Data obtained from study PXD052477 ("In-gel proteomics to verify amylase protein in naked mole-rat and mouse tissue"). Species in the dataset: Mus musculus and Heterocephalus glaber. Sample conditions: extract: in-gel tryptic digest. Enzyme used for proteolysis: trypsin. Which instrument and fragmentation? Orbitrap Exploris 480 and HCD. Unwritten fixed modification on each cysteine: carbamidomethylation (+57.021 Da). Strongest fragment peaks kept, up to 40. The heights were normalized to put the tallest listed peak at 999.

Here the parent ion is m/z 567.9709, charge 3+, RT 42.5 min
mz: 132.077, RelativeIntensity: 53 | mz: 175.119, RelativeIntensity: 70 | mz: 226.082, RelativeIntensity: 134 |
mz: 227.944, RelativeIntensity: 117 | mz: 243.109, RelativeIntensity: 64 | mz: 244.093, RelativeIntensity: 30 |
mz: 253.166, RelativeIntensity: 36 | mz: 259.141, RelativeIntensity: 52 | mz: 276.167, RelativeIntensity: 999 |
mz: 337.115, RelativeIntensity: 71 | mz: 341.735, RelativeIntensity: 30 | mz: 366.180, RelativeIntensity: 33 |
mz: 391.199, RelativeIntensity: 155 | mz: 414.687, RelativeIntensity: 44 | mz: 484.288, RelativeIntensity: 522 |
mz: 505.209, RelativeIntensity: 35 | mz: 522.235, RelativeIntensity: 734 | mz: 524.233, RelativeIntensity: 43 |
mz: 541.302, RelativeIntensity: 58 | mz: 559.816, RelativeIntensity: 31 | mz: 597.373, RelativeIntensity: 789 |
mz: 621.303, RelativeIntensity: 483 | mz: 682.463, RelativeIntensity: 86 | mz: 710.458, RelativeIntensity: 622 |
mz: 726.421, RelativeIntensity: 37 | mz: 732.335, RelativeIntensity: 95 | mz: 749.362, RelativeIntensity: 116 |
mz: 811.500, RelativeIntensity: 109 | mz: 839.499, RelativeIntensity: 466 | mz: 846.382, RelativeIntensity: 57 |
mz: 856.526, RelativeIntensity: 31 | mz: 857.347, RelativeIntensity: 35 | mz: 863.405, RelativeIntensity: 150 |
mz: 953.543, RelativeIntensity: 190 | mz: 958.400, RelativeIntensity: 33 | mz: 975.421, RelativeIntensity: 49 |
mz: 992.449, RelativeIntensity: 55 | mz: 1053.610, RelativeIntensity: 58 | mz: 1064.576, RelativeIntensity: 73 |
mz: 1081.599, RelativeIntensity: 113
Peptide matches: {"IRVDILENQVMDTR": "very high, 99%"}
Calculated monoisotopic mass: 1700.8880 Da | Error: +1.7 ppm | Matched intensity: 90% | Stretches of unproven order: I1-D4, M11-D12
Identified fragments:
- 175.119: y(1)
- 276.167: y(2)
- 522.235: y(4)
- 621.303: y(5)
- 749.362: y(6)
- 863.405: y(7)
- 992.449: y(8)
- 484.288: b(4)
- 597.373: b(5)
- 710.458: b(6)
- 839.499: b(7)
- 953.543: b(8)
- 1081.599: b(9)
- 541.302: b(9)++
- 259.141: y(2)-NH3
- 505.209: y(4)-NH3
- 732.335: y(6)-NH3
- 366.180: y(6)-H2O++
- 846.382: y(7)-NH3
- 975.421: y(8)-NH3
- 253.166: b(2)-NH3
- 1064.576: b(9)-NH3
- 682.463: a(6)
- 811.500: a(7)
- 1053.610: a(9)
- 226.082: internal-EN-H2O
- 243.109: internal-NQ
- 244.093: internal-EN